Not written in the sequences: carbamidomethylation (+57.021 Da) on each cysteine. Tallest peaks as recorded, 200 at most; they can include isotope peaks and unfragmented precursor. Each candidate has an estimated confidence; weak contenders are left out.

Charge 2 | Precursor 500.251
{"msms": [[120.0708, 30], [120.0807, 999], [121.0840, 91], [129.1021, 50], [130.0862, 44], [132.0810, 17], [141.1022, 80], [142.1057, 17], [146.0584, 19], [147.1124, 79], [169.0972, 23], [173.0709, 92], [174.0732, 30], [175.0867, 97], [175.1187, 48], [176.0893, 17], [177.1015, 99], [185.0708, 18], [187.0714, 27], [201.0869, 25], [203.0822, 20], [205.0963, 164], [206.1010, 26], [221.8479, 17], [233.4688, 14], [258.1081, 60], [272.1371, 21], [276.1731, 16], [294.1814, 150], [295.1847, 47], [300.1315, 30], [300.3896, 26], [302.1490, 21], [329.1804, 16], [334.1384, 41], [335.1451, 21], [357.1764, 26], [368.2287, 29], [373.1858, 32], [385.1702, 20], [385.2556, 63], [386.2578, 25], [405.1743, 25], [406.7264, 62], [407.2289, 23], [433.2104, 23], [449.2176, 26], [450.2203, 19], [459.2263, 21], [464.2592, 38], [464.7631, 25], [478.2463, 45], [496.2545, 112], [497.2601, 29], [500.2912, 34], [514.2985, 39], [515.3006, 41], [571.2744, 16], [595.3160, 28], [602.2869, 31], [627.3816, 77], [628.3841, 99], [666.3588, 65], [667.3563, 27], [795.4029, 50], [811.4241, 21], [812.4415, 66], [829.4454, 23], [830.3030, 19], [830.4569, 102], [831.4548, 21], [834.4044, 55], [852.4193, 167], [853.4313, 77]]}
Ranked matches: {"FGEAVW[+15.9949]FK": "fairly confident, 90%"}
Molecular formula: C50H66N10O12 | Matched intensity: 61% | Backbone bonds with an ion: 7 of 7 | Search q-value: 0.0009 | Precursor neutral mass: 998.487 Da
Peak labels:
y1: 147.1124
y2: 294.1814
y3: 496.2545
y4: 595.3160
y5: 666.3588
y6: 795.4029
y7: 852.4193
b2: 205.0963
b3: 334.1384
b4: 405.1743
y1-H2O: 129.1021
y1-NH3: 130.0862
y3-H2O: 478.2463
y7-H2O: 834.4044
a2: 177.1015
int(GE): 187.0714
int(EA): 201.0869
int(GEA): 258.1081
int(VW[+15.9949]): 302.1490
int(GEAV): 357.1764
int(AVW[+15.9949]): 373.1858
int(VW[+15.9949]F): 449.2176
imm F: 120.0807
imm F 13C: 121.0840
b2 13C: 206.1010
y2 13C: 295.1847
y3 13C: 497.2601
y5 13C: 667.3563

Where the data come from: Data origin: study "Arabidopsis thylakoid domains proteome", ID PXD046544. The sample analysed here came from Arabidopsis thaliana. Sample details: strain: Col-0; genotype: wild type; material: thylakoid grana fraction. The peptides come from proteins digested with trypsin. Spectra were acquired by HCD fragmentation; the instrument was Q Exactive.